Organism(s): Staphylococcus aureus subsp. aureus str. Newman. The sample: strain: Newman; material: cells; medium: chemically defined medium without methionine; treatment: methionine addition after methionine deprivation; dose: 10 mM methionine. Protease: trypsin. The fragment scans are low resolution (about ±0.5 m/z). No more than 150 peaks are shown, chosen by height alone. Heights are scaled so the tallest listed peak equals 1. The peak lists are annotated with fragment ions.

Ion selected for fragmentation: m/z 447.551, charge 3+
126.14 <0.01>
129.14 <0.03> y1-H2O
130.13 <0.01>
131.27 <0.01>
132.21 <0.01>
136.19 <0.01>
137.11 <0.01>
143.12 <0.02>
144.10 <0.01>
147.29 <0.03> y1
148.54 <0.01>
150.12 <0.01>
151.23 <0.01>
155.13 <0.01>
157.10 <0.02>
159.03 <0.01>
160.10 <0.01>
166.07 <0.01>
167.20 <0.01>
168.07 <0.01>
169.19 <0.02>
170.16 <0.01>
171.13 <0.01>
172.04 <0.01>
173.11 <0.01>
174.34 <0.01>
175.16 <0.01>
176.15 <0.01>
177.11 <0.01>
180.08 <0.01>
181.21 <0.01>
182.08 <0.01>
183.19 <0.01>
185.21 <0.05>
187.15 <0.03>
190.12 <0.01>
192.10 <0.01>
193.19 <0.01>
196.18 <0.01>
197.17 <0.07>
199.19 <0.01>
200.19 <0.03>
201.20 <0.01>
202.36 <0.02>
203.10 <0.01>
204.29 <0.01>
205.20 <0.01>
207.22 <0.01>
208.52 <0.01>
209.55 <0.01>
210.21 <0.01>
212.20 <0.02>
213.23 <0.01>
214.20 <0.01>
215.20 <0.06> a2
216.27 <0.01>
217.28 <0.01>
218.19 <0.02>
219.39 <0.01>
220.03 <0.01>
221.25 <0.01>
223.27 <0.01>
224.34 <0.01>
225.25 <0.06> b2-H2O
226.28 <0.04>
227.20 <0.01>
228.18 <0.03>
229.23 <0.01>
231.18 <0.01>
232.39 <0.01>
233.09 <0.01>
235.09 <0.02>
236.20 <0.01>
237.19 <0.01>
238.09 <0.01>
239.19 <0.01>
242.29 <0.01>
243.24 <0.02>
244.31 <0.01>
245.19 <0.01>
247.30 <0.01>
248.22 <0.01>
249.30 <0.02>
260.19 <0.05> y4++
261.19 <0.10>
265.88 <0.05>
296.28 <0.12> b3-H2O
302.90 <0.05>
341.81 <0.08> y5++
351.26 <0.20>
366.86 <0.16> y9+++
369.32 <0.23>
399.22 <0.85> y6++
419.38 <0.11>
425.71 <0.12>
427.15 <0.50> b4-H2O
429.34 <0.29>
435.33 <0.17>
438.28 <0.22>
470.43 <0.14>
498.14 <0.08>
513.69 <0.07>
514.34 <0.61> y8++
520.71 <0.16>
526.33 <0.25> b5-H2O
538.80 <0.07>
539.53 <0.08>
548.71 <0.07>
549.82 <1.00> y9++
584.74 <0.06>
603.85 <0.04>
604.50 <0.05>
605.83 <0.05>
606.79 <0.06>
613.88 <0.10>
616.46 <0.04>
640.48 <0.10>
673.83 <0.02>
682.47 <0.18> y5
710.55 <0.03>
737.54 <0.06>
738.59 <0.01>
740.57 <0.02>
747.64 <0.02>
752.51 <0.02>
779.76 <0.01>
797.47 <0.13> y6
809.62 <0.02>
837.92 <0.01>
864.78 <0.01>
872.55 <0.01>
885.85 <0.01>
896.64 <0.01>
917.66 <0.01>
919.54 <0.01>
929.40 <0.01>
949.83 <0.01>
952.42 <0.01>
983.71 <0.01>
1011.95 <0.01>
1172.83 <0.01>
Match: EIAMVDYDKEK
Chance of being right: 0.99
Not ruled out: none
Modifications: none; Calculated mass: 1339.6330 Da; Matched intensity: 52%; Residues whose order the peaks leave open: E1-I2, M4-V5, D8-E10